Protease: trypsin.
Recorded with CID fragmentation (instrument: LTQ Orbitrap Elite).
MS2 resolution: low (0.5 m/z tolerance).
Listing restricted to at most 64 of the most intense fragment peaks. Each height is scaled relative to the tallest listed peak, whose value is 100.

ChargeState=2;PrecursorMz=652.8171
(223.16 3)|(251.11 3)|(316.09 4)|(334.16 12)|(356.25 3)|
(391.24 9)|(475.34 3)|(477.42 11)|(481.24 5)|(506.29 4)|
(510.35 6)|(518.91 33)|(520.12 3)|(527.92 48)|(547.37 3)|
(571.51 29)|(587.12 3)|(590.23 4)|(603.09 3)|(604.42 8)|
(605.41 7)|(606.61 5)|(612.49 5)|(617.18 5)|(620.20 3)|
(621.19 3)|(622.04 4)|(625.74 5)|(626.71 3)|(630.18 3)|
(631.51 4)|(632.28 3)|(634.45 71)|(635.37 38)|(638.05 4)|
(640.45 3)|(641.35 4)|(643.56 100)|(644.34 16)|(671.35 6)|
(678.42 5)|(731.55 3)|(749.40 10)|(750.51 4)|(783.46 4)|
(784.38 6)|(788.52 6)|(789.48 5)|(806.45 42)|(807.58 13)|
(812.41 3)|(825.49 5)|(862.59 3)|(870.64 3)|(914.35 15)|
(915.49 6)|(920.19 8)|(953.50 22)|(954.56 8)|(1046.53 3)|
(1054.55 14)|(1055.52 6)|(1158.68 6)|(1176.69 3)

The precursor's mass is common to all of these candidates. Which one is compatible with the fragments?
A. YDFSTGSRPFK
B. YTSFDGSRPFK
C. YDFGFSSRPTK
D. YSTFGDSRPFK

D, i.e. YSTFGDSRPFK.

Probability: 99%
Peak identities:
mz,ion
223.16,a(2)
251.11,b(2)
334.16,b(3)-H2O
391.24,y(3)
477.42,y(8)^2
481.24,b(4)-H2O
518.91,y(9)-H2O^2
527.92,y(9)^2
547.37,y(4)
571.51,y(10)^2
634.45,y(5)
635.37,y(5) iso1
643.56,prec-H2O^2
671.35,b(6)
749.40,y(6)
750.51,y(6) iso1
788.52,y(7)-H2O
806.45,y(7)
807.58,y(7) iso1
914.35,b(8)
915.49,b(8) iso1
953.50,y(8)
954.56,y(8) iso1
1054.55,y(9)
1055.52,y(9) iso1
1158.68,b(10)